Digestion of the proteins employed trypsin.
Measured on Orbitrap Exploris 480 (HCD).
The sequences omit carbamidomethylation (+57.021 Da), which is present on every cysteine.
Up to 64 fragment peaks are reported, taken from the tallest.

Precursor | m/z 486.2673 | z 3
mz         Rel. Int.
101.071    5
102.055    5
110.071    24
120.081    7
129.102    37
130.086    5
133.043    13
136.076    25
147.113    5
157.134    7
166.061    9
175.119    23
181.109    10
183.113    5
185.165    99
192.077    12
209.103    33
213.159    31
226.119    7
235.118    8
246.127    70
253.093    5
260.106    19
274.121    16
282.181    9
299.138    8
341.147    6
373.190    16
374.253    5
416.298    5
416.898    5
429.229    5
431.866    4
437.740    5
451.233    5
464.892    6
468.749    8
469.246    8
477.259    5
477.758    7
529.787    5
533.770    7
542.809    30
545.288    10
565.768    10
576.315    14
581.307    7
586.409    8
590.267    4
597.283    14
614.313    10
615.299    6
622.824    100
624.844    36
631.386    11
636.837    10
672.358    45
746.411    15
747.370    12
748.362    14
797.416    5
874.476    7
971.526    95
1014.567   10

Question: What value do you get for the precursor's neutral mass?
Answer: 1455.780 Da, from (m/z − 1.00728) × 3.

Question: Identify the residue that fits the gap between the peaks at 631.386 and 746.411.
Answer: The spacing comes out at 115.025. That corresponds to aspartate (D), residue mass 115.027.

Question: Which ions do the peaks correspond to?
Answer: 175.119 is y1; 374.253 is y3; 631.386 is y5; 746.411 is y6; 874.476 is y7; 437.740 is y7++; 971.526 is y8; 542.809 is y9++; 622.824 is y10++; 672.358 is y11++; 213.159 is b2; 373.190 is b3; 477.758 is b8++; 429.229 is y7-NH3++; 477.259 is y8-H2O++; 614.313 is y10-NH3++; 468.749 is b8-H2O++; 469.246 is b8-NH3++; 533.770 is b9-NH3++; 185.165 is a2; 226.119 is internal PQ; 246.127 is internal CI-CO; 260.106 is internal VC; 274.121 is internal CI; 341.147 is internal PQD; 101.071 is immonium Q; 102.055 is immonium E; 133.043 is immonium C(cam)

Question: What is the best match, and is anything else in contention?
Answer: IVCIPQDKEAKR
Estimated probability: 0.99
Other contenders: -

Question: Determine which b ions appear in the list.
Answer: b2, b3 and b8.

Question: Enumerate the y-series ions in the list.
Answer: y1, y3, y5, y6, y7, y8, y9, y10 and y11.

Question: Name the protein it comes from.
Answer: Lipoprotein (BILFYP9_02675, A0A6N2VK33, Bacteroides intestinalis), residues 118 to 129 (not unique: other genes encoding it, 5).

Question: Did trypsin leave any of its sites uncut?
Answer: The number of missed sites is 2: after K8 and K11.